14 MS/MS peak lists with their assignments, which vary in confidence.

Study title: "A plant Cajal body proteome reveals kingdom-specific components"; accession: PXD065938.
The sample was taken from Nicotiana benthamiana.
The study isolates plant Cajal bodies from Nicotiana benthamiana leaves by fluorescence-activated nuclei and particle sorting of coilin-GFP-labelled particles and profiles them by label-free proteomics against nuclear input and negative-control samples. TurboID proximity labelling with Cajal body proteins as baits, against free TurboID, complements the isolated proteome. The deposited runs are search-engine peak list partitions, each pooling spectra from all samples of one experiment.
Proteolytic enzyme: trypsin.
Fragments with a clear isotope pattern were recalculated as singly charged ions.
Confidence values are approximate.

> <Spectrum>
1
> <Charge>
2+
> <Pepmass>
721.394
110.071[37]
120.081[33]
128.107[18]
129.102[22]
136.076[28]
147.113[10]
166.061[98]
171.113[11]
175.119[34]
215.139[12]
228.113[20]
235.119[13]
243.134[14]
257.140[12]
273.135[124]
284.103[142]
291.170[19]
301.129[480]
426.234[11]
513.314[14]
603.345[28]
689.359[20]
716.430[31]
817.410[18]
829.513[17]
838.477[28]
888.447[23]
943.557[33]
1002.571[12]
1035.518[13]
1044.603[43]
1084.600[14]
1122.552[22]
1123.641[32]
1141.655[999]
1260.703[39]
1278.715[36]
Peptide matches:
* YHPTNLISVIER: high
Molecular formula: C65H104N18O19 | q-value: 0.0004
Peak identities: 175.12 = y1 +R | 603.35 = y5 | 716.43 = y6 +I | 829.51 = y7 +L | 943.56 = y8 +N | 1044.60 = y9 +T | 1141.66 = y10 +P | 1278.72 = y11 +H | 301.13 = b2 +YH | 1123.64 = y10-18 | 1260.70 = y11-18 | 273.14 = a2 | 215.14 = int IE-28 | 235.12 = int HP | 243.13 = int IE | 426.23 = int PTNL | 110.07 = Imm-H | 136.08 = Imm-Y

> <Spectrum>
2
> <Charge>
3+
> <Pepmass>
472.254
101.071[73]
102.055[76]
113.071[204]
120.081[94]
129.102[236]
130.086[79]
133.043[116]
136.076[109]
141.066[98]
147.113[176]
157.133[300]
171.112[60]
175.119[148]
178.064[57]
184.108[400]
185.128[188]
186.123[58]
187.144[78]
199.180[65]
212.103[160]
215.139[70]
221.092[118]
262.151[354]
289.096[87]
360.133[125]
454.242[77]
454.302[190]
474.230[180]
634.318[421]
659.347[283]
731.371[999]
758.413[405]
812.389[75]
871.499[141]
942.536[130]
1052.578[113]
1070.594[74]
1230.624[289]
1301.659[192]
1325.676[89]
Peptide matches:
* LAC(cam)QAIVGKPDSR: high
Molecular formula: C59H103N19O19S | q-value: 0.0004
Peak identities: 175.12 = y1 +R | 262.15 = y2 +S | 474.23 = y4 +PD | 659.35 = y6 +GK | 758.41 = y7 +V | 871.50 = y8 +I | 942.54 = y9 +A | 1070.59 = y10 +Q | 1230.62 = y11 +C(cam) | 1301.66 = y12 +A | 185.13 = b2 +LA | 1052.58 = y10-18 | 157.13 = a2 | 360.13 = int AC(cam)Q | 101.07 = Imm-Q | 133.04 = Imm-C(cam)

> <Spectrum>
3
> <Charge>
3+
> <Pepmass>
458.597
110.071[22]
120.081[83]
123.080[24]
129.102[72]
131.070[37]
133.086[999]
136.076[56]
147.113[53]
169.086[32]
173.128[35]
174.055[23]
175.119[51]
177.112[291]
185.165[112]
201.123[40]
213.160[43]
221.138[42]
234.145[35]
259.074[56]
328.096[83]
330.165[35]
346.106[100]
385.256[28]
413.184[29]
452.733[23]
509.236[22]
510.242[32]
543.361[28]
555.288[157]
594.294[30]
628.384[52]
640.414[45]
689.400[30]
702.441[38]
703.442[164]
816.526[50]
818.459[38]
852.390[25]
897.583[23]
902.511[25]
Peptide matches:
* ITEKDFPGVVLR: fairly high
Molecular formula: C63H104N16O18 | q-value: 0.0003
Peak identities: 175.12 = y1 +R | 543.36 = y5 | 640.41 = y6 +P | 902.51 = y8 +DF | 120.08 = Imm-F

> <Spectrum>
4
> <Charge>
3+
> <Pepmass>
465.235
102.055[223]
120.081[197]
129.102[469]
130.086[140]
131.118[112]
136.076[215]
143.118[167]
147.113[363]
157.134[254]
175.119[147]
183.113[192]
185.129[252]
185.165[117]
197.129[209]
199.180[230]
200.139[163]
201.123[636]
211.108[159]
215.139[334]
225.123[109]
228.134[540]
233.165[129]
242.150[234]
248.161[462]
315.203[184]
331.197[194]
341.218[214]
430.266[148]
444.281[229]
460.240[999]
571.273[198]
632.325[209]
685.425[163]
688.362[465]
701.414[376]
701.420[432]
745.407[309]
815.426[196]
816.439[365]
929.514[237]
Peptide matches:
* QNLVTSSTNQSSK: low
* VAYIDEIEEPSK with an M+1 precursor: very low
Another sequence also explains some of the peaks.
Peak identities, taking the likeliest candidate: 147.11 = y1 +K | 225.12 = y4^2 +QSS | 129.10 = y1-18 | 130.09 = y1-17

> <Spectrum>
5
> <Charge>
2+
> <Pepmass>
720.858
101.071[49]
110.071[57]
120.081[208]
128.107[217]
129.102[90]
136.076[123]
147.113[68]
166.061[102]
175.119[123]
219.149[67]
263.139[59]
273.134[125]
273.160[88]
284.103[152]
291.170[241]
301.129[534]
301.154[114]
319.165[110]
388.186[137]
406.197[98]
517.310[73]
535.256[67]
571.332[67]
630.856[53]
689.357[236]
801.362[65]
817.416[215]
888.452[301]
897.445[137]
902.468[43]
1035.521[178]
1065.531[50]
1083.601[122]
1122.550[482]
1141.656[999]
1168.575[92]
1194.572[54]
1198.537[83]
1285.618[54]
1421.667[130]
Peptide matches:
* VFEYNSILNADR: fairly high
Molecular formula: C64H97N17O21 | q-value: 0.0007
Peak identities: 175.12 = y1 +R | 902.47 = y8 | 1065.53 = y9 +Y | 1194.57 = y10 +E | 219.15 = a2 | 120.08 = Imm-F | 136.08 = Imm-Y

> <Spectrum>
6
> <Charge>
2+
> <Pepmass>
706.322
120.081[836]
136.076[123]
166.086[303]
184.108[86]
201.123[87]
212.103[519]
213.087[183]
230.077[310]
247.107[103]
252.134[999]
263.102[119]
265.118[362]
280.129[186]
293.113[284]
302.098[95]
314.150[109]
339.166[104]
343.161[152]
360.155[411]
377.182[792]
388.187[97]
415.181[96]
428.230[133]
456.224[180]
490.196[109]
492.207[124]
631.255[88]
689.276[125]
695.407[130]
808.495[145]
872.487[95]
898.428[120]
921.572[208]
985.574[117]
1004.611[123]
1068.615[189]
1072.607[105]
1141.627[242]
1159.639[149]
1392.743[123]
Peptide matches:
* EYLNGELTDPNF: fairly high
Molecular formula: C63H90N14O23 | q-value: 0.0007
Peak identities: 166.09 = y1 +F | 280.13 = y2 +N | 377.18 = y3 +P | 492.21 = y4 +D | 293.11 = b2 +EY | 263.10 = y2-17 | 360.16 = y3-17 | 388.19 = b3-18 | 689.28 = b6-17 | 265.12 = a2 | 184.11 = int PN-28 | 212.10 = int PN | 213.09 = int DP | 120.08 = Imm-F | 136.08 = Imm-Y

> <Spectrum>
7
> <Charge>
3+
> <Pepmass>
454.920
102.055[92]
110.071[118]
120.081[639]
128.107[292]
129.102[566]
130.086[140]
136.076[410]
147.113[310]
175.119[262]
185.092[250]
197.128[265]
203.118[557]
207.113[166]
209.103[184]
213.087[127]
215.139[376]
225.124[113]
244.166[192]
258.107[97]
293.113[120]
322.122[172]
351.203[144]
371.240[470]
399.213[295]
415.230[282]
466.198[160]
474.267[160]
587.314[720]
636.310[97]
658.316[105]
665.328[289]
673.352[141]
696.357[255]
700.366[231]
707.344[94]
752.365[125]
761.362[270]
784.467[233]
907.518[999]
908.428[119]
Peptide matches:
* AHDAAIGALKPGNK: high
Molecular formula: C59H99N19O18 | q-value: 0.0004
Peak identities: 147.11 = y1 +K | 415.23 = y4 +PGN | 784.47 = y8 | 209.10 = b2 +AH | 636.31 = b7 | 707.34 = b8 +A | 129.10 = y1-18 | 130.09 = y1-17 | 110.07 = Imm-H

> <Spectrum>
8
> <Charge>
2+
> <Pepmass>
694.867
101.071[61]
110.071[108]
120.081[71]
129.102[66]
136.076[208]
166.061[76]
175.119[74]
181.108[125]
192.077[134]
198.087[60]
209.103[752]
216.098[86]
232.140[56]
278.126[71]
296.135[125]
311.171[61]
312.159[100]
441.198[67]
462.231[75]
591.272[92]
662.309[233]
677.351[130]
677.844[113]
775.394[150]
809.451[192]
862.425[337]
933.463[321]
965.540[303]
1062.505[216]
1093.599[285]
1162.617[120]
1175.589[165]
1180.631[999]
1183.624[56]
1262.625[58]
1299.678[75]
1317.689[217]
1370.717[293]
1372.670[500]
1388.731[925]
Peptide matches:
* AHSQGVTSLVFSR: low
* AHSQGVTSIVFSR: low
The I/L forms fit the peaks equally well.
Peak identities, taking the likeliest candidate: 175.12 = y1 +R | 809.45 = y7 | 965.54 = y9 +GV | 1093.60 = y10 +Q | 1180.63 = y11 +S | 1317.69 = y12 +H | 209.10 = b2 +AH | 296.14 = b3 +S | 1162.62 = y11-18 | 1299.68 = y12-18 | 278.13 = b3-18 | 181.11 = a2 | 1388.73 = precursor | 198.09 = int SQ-18 | 216.10 = int SQ | 101.07 = Imm-Q | 110.07 = Imm-H | 120.08 = Imm-F

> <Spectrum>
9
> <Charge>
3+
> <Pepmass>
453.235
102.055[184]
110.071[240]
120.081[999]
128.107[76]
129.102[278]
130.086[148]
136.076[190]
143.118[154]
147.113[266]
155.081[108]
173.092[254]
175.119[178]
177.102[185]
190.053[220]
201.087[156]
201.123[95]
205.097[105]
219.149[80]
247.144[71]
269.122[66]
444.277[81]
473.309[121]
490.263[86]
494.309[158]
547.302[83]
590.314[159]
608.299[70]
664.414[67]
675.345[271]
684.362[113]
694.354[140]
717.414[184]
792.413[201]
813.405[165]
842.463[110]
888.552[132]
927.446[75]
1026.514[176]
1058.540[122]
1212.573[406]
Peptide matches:
* AEVFVHPNGPYK: fairly high
Molecular formula: C64H92N16O17 | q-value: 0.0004
Peak identities: 147.11 = y1 +K | 675.35 = y6 | 1058.54 = y9 +FVH | 201.09 = b2 +AE | 129.10 = y1-18 | 130.09 = y1-17 | 173.09 = a2 | 269.12 = int PNG | 102.06 = Imm-E | 110.07 = Imm-H | 120.08 = Imm-F | 136.08 = Imm-Y

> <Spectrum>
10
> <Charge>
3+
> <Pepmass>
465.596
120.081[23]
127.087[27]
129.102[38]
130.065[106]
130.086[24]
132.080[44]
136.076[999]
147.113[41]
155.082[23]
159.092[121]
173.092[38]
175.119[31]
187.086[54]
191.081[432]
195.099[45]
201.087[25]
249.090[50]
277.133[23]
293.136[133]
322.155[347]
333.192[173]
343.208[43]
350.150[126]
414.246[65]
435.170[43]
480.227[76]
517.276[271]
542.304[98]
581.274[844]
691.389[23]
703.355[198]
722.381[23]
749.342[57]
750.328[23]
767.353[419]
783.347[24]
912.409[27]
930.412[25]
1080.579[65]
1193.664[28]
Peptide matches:
* GPASAVVGTIQAPAR: fairly high
Molecular formula: C60H103N19O19 | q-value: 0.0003
Peak identities: 175.12 = y1 +R | 343.21 = y3 +PA | 414.25 = y4 +A | 542.30 = y5 +Q | 155.08 = b2 +GP | 722.38 = b9-18 | 127.09 = a2

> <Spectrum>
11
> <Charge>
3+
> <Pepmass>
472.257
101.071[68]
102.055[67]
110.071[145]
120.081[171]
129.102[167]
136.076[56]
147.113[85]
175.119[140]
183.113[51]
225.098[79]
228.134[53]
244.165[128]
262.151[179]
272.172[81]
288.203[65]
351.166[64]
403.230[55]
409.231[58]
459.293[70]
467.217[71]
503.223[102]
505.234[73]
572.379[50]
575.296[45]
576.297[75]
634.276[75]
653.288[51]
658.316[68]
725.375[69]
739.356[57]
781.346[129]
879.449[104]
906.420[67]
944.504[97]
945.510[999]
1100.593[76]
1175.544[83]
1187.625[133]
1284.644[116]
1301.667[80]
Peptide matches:
* LNSGVDEQLSKPK: high
Molecular formula: C60H103N17O22 | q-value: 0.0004
Peak identities: 147.11 = y1 +K | 244.17 = y2 +P | 459.29 = y4 +SK | 572.38 = y5 +L | 944.50 = y8 +DEQ | 1100.59 = y10 +GV | 1187.63 = y11 +S | 1301.67 = y12 +N | 228.13 = b2 +LN | 129.10 = y1-18 | 1284.64 = y12-17 | 101.07 = Imm-Q | 102.06 = Imm-E

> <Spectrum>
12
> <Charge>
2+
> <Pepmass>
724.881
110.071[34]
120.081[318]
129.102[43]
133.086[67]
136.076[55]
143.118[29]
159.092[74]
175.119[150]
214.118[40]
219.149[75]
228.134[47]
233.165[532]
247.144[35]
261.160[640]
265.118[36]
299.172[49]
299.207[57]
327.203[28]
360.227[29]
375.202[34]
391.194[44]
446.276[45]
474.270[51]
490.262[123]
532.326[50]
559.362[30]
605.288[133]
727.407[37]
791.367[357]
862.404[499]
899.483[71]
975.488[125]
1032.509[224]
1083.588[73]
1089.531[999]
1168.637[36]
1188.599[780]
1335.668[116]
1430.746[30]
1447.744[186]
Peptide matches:
* IFVGGLAWDVTDR: high
Molecular formula: C67H101N17O19 | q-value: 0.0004
Peak identities: 175.12 = y1 +R | 391.19 = y3 +TD | 490.26 = y4 +V | 605.29 = y5 +D | 791.37 = y6 +W | 862.40 = y7 +A | 975.49 = y8 +L | 1032.51 = y9 +G | 1089.53 = y10 +G | 1188.60 = y11 +V | 1335.67 = y12 +F | 261.16 = b2 +IF | 360.23 = b3 +V | 474.27 = b5 +GG | 233.17 = a2 | 446.28 = a5 | 214.12 = int VGG | 219.15 = int FV-28 | 228.13 = int GGL | 247.14 = int FV | 299.17 = int GGLA | 327.20 = int VGGL | 120.08 = Imm-F | 159.09 = Imm-W

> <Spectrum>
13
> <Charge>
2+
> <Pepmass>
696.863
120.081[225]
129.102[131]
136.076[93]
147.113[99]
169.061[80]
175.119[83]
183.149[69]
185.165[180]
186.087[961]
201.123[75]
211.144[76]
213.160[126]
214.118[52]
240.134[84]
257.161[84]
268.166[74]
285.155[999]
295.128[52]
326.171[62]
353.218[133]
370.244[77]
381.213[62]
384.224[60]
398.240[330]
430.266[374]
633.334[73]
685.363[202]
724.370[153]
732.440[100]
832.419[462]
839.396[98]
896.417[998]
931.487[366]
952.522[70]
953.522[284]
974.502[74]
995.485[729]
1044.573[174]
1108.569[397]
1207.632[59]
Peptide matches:
* ANVLVGDFM(ox)PSVK: high
Molecular formula: C62H101N15O19S | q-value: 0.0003
Peak identities: 147.11 = y1 +K | 430.27 = y4 +PSV | 724.37 = y6 +FM(ox) | 839.40 = y7 +D | 896.42 = y8 +G | 995.49 = y9 +V | 1108.57 = y10 +L | 1207.63 = y11 +V | 186.09 = b2 +AN | 285.16 = b3 +V | 398.24 = b4 +L | 129.10 = y1-18 | 832.42 = y8-64 | 931.49 = y9-64 | 1044.57 = y10-64 | 169.06 = b2-17 | 381.21 = b4-17 | 257.16 = a3 | 370.24 = a4 | 185.17 = int VL-28 | 213.16 = int VL | 214.12 = int NV | 120.08 = Imm-F

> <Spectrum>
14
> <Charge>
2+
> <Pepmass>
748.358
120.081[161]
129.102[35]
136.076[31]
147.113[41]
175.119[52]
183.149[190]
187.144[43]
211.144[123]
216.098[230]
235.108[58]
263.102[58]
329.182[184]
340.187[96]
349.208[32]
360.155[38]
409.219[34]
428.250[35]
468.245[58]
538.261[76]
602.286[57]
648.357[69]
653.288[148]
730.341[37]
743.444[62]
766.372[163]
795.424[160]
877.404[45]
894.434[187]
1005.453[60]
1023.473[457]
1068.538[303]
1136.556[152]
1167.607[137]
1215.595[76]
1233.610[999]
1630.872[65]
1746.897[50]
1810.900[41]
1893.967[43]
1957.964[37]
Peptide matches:
* FDPLEQLDEFSR: high
Molecular formula: C67H98N16O23 | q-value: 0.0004
Peak identities: 175.12 = y1 +R | 409.22 = y3 +FS | 538.26 = y4 +E | 653.29 = y5 +D | 766.37 = y6 +L | 894.43 = y7 +Q | 1023.47 = y8 +E | 1136.56 = y9 +L | 1233.61 = y10 +P | 263.10 = b2 +FD | 360.16 = b3 +P | 602.29 = b5 +LE | 730.34 = b6 +Q | 877.40 = y7-17 | 1215.60 = y10-18 | 235.11 = a2 | 183.15 = int PL-28 | 211.14 = int PL | 340.19 = int PLE | 468.25 = int PLEQ | 120.08 = Imm-F